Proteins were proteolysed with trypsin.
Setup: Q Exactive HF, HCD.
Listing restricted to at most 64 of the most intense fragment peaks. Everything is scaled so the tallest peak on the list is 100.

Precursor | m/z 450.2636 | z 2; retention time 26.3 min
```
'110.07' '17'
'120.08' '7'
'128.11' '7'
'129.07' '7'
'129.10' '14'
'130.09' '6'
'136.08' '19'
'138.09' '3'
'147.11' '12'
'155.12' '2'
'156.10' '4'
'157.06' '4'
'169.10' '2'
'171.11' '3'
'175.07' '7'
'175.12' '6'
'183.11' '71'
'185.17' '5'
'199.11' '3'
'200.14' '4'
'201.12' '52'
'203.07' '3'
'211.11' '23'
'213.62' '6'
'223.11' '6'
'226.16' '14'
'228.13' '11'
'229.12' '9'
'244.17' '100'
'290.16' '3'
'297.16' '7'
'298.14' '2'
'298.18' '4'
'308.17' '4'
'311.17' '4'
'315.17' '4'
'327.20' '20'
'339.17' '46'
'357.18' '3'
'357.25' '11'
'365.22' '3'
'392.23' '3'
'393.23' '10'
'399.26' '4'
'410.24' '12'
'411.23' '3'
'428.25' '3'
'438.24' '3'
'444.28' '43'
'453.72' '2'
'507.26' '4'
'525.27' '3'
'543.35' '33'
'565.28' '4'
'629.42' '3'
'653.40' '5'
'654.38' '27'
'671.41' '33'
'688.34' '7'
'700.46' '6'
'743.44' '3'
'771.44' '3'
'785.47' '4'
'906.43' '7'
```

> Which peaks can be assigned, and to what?
147.11 [y1], 244.17 [y2], 357.25 [y3], 444.28 [y4], 543.35 [y5], 671.41 [y6], 229.12 [b2], 357.18 [b3], 129.10 [y1-H2O], 130.09 [y1-NH3], 226.16 [y2-H2O], 653.40 [y6-H2O], 654.38 [y6-NH3], 327.20 [y6-H2O++], 211.11 [b2-H2O], 339.17 [b3-H2O], 438.24 [b4-H2O], 525.27 [b5-H2O], 201.12 [a2], 200.14 [internal-VQ-CO], 228.13 [internal-VQ], 297.16 [internal-QVS-H2O], 298.18 [internal-SLP], 315.17 [internal-QVS], 428.25 [internal-QVSL]

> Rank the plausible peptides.
1. EVQVSLPK (99%)

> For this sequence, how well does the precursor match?
With a calculated m/z of 450.2635, the error comes to +0.3 ppm.

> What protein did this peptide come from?
Serpin B6 (zgc:173729, A7MCE3), residues 326 to 333; it is shared, with other genes numbering 3.